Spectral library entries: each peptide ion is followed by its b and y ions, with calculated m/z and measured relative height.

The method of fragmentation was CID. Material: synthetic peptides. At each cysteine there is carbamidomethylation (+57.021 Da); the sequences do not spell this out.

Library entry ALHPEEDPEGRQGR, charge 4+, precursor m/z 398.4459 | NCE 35
175.1190 30 y_1
185.1284 80 b_2
232.1404 20 y_2
234.7929 30 y_6³⁺
258.6537 10 y_4²⁺
267.1438 989 y_7³⁺
274.6450 60 b_5²⁺
287.1644 999 y_5²⁺
305.4861 100 y_8³⁺
322.1874 320 b_3
339.1663 270 b_6²⁺
348.5003 10 y_9³⁺
351.6857 220 y_6²⁺
360.1990 150 y_3
391.5145 170 y_10³⁺
400.2121 50 y_7²⁺
419.2401 20 b_4
423.8654 569 y_11³⁺
445.2061 30 b_8²⁺
453.8811 20 b_12³⁺
457.7256 390 y_8²⁺
469.5518 500 y_12³⁺
472.8883 10 b_13³⁺
507.2465 509 y_13³⁺
509.7274 60 b_9²⁺
522.2469 150 y_9²⁺
548.2827 180 b_5
573.3216 10 y_5
635.2946 140 y_11²⁺
677.3253 120 b_6
792.3522 140 b_7

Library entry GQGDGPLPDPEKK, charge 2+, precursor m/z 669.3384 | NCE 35
243.1088 10 b_3
275.2078 170 y_2
358.1357 140 b_4
415.1572 10 b_5
490.7742 250 y_9²⁺
501.3031 999 y_4
548.2877 60 y_10²⁺
576.7984 240 y_11²⁺
596.2856 10 b_12²⁺
616.3301 30 y_5
625.2940 140 b_7
640.8277 40 y_12²⁺
713.3828 470 y_6
826.4669 20 y_7
837.3737 609 b_9
923.5197 140 y_8
980.5411 679 y_9
1063.4691 260 b_11
1095.5681 30 y_10
1152.5895 140 y_11
1191.5641 110 b_12

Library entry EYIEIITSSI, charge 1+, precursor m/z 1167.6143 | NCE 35
406.1973 123 b_3
520.2977 53 y_5
535.2399 193 b_4
633.3818 53 y_6
648.3239 666 b_5
761.4080 946 b_6
762.4244 70 y_7
862.4557 701 b_7
875.5084 35 y_8
949.4877 964 b_8
1036.5198 999 b_9

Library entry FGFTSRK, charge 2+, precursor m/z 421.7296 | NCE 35
147.1128 40 y_1
205.0972 290 b_2
246.1505 20 y_4²⁺
303.2139 40 y_2
319.6847 929 y_5²⁺
348.6768 999 b_6²⁺
352.1656 120 b_3
390.2459 400 y_3
453.2133 50 b_4
491.2936 949 y_4
638.3621 599 y_5
695.3835 390 y_6
696.3464 240 b_6

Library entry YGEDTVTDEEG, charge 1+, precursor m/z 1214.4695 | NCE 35
350.1347 20 b_3
449.1514 20 y_4
465.1616 160 b_4
550.1991 50 y_5
566.2093 60 b_5
649.2675 80 y_6
665.2777 330 b_6
750.3152 70 y_7
766.3254 120 b_7
865.3422 40 y_8
881.3523 470 b_8
994.3848 40 y_9
1010.3949 609 b_9
1051.4062 20 y_10
1139.4375 999 b_10